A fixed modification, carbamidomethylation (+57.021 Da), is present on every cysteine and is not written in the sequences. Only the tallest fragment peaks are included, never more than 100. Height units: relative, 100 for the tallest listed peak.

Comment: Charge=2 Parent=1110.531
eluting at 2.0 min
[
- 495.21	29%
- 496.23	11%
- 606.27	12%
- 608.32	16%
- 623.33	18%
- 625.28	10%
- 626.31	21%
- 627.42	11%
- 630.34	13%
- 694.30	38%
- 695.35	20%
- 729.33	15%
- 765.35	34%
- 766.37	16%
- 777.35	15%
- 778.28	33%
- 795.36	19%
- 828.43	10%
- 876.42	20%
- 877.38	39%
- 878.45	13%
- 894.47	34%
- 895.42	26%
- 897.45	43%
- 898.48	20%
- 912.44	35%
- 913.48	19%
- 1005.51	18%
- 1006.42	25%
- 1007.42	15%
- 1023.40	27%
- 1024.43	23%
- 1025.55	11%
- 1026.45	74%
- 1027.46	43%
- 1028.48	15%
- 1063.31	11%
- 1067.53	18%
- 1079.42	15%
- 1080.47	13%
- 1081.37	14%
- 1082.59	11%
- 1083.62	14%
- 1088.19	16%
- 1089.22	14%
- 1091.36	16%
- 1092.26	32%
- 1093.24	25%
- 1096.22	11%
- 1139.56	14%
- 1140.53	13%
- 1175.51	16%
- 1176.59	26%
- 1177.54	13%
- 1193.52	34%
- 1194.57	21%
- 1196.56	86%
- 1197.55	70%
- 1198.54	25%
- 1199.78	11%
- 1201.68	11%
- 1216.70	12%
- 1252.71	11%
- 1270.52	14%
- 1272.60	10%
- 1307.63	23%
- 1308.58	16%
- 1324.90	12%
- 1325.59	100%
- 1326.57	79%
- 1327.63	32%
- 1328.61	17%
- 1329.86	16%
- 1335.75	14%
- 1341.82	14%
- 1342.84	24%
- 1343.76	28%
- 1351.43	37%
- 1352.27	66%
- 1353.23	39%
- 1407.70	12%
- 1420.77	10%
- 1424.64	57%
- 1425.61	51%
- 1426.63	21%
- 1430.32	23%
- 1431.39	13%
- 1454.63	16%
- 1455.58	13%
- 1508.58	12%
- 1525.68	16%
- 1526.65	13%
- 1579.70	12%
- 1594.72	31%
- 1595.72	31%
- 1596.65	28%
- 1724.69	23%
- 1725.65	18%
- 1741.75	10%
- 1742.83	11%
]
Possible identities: {"NTDFFGLVEGLNFAAQYQGK selected as M+1": 0.30, "NTDFFGLVEGLNFAAQYQ(deam)GK": 0.25, "NTDFFGLVEGLNFAAQ(deam)YQGK": 0.15, "NTDFFGLVEGLN(deam)FAAQYQGK": 0.10}
Precursor neutral mass: 2219.047 Da (M+1 peak)
Explained peaks under the best match:
495.21,y4
623.33,y5 +Q
694.30,y6 +A
765.35,y7 +A
912.44,y8 +F
1026.45,y9 +N
1139.56,y10 +L
1196.56,y11 +G
1325.59,y12 +E
1424.64,y13 +V
1594.72,y15 +GL
1741.75,y16 +F
625.28,b5
795.36,b7 +GL
894.47,b8 +V
1023.40,b9 +E
1193.52,b11 +GL
1454.63,b13 +NF
1525.68,b14 +A
1724.69,b16 +AQ
606.27,y5-NH3
777.35,b7-H2O
778.28,b7-NH3
876.42,b8-H2O
877.38,b8-NH3
1005.51,b9-H2O
1006.42,b9-NH3
1175.51,b11-H2O
1176.59,b11-NH3
1579.70,b15-NH3
1307.63,b12 or y12-H2O
496.23,y4 isotope
695.35,y6 isotope
766.37,y7 isotope
878.45,b8-NH3 isotope
913.48,y8 isotope
1007.42,b9-NH3 isotope
1027.46,y9 isotope
1177.54,b11-NH3 isotope
1194.57,b11 isotope
1197.55,y11 isotope
1326.57,y12 isotope
1425.61,y13 isotope
1455.58,b13 isotope
1526.65,b14 isotope
1595.72,y15 isotope
1725.65,b16 isotope
1742.83,y16 isotope

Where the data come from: Proteolysis: trypsin. Note that the instrument was LTQ Orbitrap Velos. Fragment masses are of low resolution, good to about 0.5 m/z.